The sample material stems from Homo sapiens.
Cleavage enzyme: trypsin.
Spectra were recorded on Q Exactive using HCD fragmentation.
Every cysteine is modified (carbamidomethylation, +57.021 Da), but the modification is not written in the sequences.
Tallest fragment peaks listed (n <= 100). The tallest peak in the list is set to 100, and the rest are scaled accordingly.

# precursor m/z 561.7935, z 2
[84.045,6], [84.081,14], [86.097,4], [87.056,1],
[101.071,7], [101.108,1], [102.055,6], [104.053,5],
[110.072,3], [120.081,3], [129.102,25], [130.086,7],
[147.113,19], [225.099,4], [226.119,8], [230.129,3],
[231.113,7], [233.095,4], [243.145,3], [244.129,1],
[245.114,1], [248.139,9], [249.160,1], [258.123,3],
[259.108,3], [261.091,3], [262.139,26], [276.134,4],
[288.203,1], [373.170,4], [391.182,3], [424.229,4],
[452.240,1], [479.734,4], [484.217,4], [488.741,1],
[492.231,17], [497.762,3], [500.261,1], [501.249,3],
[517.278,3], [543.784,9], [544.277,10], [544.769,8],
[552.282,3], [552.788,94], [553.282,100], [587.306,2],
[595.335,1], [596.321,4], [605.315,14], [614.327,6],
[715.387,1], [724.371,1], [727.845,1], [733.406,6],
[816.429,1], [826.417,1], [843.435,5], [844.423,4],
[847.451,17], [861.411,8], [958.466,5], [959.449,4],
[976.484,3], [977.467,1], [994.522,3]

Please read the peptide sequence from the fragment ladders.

The precursor is at m/z 561.7935, its charge is 2+, and its neutral mass is 1121.572 Da.

Stepping through the y ions from the C-terminus, beginning from water plus a proton (19.018):
y1 147.113: +128.095 = K
y2 262.139: +115.026 = D
y3 391.182: +129.043 = E
y4 492.231: +101.049 = T
y5 605.315: +113.084 = L/I
y6 733.406: +128.091 = K
y7 847.451: +114.045 = N
y8 994.522: +147.071 = F
Gap from the last y ion to MH+: 128.06 = Q

QFNKLTEDK is the matched peptide, and its calculated mass is 1121.572 Da. Note that the steps do not separate L from I.

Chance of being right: 0.99
Annotation:
84.045,immonium E-H2O
84.081,immonium K-NH3
86.097,immonium L/I
87.056,immonium N
101.071,a1
101.108,immonium K
102.055,immonium E
120.081,immonium F
129.102,y1-H2O
130.086,y1-NH3
147.113,y1
243.145,internal NK
244.129,y2-H2O
245.114,y2-NH3
248.139,a2
258.123,b2-H2O
259.108,b2-NH3
262.139,y2
276.134,b2
373.170,y3-H2O
391.182,y3
424.229,y7(2+)
479.734,b8-H2O(2+)
488.741,b8(2+)
492.231,y4
497.762,y8(2+)
500.261,b4-H2O
501.249,b4-NH3
552.788,parent-H2O(2+)
553.282,parent-NH3(2+)
587.306,y5-H2O
605.315,y5
614.327,b5-NH3
733.406,y6
843.435,b7-H2O
844.423,b7-NH3
847.451,y7
958.466,b8-H2O
959.449,b8-NH3
994.522,y8